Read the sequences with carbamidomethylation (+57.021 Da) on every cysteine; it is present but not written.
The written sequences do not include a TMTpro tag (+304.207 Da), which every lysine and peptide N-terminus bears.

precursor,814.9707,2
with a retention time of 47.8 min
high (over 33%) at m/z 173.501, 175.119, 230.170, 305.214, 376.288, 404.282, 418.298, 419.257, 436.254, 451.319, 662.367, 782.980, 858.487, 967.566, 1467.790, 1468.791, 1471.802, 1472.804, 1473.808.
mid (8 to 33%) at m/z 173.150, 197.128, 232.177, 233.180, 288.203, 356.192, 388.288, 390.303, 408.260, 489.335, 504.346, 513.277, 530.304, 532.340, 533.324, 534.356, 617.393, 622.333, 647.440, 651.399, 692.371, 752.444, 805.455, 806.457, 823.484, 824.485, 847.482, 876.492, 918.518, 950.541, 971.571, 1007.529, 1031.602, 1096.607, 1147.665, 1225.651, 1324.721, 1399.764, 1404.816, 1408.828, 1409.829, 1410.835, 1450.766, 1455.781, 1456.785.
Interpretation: VEEPVLQNQIR
Conf.: high
Runners-up: none found
Modifications: only the fixed ones
Precursor error: +3.1 ppm
Matched intensity: 32%
Bond coverage: 8 of 10
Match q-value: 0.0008
Protein: Arf-GAP with GTPase, ANK repeat and PH domain-containing protein 1 (Agap1, A0A0G2K847)
Position in protein: 37-47
Order taken from the database: P4-V5, N8-Q9
Fragment matches: 967.566 y8, 305.214 whole tag, 404.282 b1, 175.119 y1, 662.367 b3, 858.487 b5, 376.288 a1, 1225.651 y10, 533.324 b2, 806.457 prec-NH3 2+, 1096.607 y9, 950.541 y8-NH3, 356.192 int(LQN), 530.304 y4, 971.571 b6, 288.203 y2, 513.277 y4-NH3

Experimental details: Sample organism: Rattus norvegicus. Experimental condition: material: whole brain. Protein digestion was performed with trypsin. Spectra from Orbitrap Fusion, fragmentation method HCD.